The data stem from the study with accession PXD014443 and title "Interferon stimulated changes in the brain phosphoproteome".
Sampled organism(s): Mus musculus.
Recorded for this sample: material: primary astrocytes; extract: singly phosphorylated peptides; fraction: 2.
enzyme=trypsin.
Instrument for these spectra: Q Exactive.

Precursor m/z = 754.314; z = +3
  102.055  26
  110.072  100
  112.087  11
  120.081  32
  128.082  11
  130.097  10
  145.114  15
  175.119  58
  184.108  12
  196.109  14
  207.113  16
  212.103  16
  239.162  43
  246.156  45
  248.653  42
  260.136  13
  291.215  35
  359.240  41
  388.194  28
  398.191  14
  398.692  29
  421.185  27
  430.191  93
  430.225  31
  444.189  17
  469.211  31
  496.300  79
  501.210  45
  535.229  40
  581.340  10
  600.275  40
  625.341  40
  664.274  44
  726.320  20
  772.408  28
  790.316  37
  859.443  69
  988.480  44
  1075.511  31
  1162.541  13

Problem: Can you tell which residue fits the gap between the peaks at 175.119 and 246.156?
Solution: The gap amounts to 71.037; the matching residue is alanine (A) at residue mass 71.037.

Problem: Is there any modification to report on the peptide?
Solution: Yes (an iTRAQ 4-plex tag on the N-terminus, oxidation on M3 and phosphorylation on S6).

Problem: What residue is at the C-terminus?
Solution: Arginine, i.e. R.

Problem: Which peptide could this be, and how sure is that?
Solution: {"[iTRAQ4plex]-DQM[Oxidation]EGS[Phospho]PNSSESFEHIAR": 0.99}

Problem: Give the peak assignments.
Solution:
  110.072 immonium H
  496.300 y4+
  859.443 y7+
  175.119 y1+
  501.210 SFEH internal
  246.156 y2+
  988.480 y8+
  664.274 b4+
  248.653 y4++
  359.240 y3+
  535.229 b3+
  625.341 y5+
  600.275 b4-CH4SO+
  790.316 b6-H3PO4+
  120.081 immonium F
  1075.511 y9+
  430.225 y7++
  772.408 y6+
  388.194 b2+
  102.055 immonium E
  212.103 PN internal
  1162.541 y10+
  260.136 b1+
  184.108 PN-CO internal
  112.087 immonium R-NH3

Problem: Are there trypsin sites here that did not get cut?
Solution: Missed cleavages: none.

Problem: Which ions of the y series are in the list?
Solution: y1, y2, y3, y4, y5, y6, y7, y8, y9 and y10.